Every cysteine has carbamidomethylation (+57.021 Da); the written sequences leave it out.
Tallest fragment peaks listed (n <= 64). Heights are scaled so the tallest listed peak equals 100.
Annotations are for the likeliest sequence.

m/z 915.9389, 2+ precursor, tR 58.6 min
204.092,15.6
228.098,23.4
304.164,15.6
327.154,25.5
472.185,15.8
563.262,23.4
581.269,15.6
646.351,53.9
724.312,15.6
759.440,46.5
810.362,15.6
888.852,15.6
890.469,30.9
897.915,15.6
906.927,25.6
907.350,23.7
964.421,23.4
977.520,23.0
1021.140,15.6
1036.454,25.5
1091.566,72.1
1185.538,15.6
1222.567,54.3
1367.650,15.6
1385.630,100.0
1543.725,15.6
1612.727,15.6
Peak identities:
ion	m/z
y2 +ER	304.16
y5 +TQI	646.35
y6 +L	759.44
y7 +M	890.47
y8 +S	977.52
y9 +N	1091.57
y11 +YM	1385.63
y13 +GT	1543.73
b11	1185.54
y11-H2O	1367.65
y14-H2O	1612.73
precursor-H2O 2+	906.93
Putative peptide: SLSGTYMNSMLTQIER 99%
Mods: none
Cleavages seen: 8 of 15
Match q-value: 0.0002
Protein: Solute carrier organic anion transporter family member 1A4 (Slco1a4, Q9EP96)
Protein positions: 34-49
Order taken from the database: S1-S3, G4-T5, Y6-M7, T12-I14, E15-R16

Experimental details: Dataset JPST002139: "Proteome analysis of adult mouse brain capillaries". The sample derives from Mus musculus. The sample: time: adult. Proteolysis was carried out with trypsin. Measured on TripleTOF 5600.